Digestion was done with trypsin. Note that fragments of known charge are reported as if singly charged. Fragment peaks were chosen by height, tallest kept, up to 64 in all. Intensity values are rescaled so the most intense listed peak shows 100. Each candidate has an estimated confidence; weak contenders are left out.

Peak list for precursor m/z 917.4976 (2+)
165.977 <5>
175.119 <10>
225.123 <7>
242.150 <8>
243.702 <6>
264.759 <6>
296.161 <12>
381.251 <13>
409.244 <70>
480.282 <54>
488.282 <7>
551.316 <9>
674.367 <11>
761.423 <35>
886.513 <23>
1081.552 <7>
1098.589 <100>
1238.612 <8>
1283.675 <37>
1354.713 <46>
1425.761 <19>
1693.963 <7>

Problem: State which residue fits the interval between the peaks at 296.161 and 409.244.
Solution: The interval measures 113.083 and matches leucine or isoleucine (L/I), residue mass 113.084.

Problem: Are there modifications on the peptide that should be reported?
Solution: Yes, it is modified: cyclisation to pyroglutamate on the N-terminus.

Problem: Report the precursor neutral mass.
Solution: Result 1832.981 Da; calc: (m/z − 1.00728) × 2.

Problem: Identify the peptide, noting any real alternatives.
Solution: [-17.0265]-QAILAAGQPDLVWIAER
ID confidence: very high
Not ruled out: none

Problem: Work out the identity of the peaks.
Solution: 175.119 (y1), 488.282 (y4), 674.367 (y5), 886.513 (y7), 1098.589 (y9), 1283.675 (y11), 1354.713 (y12), 1425.761 (y13), 296.161 (b3), 409.244 (b4), 480.282 (b5), 551.316 (b6), 1081.552 (y9-NH3), 381.251 (a4)